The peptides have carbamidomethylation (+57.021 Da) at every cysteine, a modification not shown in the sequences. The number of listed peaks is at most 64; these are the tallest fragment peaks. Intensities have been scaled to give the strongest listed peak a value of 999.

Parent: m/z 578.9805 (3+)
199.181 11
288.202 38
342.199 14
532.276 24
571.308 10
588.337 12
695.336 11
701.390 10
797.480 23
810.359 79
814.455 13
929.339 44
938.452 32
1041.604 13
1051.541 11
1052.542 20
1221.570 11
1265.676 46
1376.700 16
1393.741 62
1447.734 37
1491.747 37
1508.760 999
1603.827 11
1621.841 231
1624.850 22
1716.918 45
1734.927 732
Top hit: LIDQK(+86.04)LKDYEDLR, probability 0.90
Mods: hydroxyisobutyrylation on K5
Molecular formula: C77H127N19O26
Precursor mass error: -0.2 ppm
Explained intensity: 93%
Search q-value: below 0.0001
Protein: Laminin subunit gamma-1 (Lamc1, P02468)
Protein positions: 1297-1309
Precursor neutral mass: 1733.920 Da
Residues whose order the peaks leave open: E10-D11, L12-R13
Fragment ions: {"a2": 199.18, "y2": 288.20, "b3": 342.20, "y4": 532.28, "internal IDQK(+86.04)": 571.31, "y5": 695.34, "b6": 797.48, "y6": 810.36, "y7": 938.45, "y8": 1051.54, "y9": 1265.68, "y10-NH3": 1376.70, "y10": 1393.74, "b11": 1447.73, "y11-NH3": 1491.75, "y11": 1508.76, "y12-H2O": 1603.83, "y12": 1621.84, "parent": 1734.93}

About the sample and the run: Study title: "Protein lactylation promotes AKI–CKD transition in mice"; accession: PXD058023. organism=Mus musculus. Recorded for this sample: material: kidney. Proteolytic enzyme: trypsin. Source instrument: timsTOF Pro. Charge deconvolution was applied to those fragments whose charge was readable.